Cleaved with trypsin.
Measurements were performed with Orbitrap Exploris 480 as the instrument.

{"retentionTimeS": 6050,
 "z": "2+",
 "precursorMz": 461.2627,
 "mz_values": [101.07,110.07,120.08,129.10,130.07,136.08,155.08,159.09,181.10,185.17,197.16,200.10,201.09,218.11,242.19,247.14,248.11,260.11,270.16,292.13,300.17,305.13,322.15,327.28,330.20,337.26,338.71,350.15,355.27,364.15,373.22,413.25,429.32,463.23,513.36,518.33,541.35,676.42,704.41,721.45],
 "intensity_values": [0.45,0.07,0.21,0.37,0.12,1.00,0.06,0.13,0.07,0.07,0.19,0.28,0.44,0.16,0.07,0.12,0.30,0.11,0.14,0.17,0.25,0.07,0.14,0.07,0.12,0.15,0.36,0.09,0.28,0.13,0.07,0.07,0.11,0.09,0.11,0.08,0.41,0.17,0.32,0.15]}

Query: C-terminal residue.
Residue: alanine (A).

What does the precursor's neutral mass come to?
920.511 Da, found by subtracting 1.00728 from the m/z and multiplying the difference by 2.

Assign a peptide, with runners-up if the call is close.
KLLWYQA
Match confidence: 98%

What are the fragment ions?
{"y2": 218.11, "b2": 242.19, "b3": 355.27, "b4": 541.35, "b5": 704.41, "y2-H2O": 200.10, "y2-NH3": 201.09, "y3-NH3": 364.15, "b3-H2O": 337.26, "a3": 327.28, "a4": 513.36, "a5": 676.42, "internal YQ": 292.13, "internal LW": 300.17, "internal WY-CO": 322.15, "internal WY": 350.15, "internal LLW": 413.25, "internal LWY": 463.23, "imm. Q": 101.07, "imm. Y": 136.08, "imm. W": 159.09}

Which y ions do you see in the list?
y2.

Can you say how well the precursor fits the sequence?
A theoretical m/z of 461.2633 puts the error at -1.2 ppm.

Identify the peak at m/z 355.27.
The annotation at m/z 355.27 is b3, which stands for the first 3 residues (KLL), charge 1+.

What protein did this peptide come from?
Large ribosomal subunit protein mL58 (MRPL20, P22354), residues 189 to 195.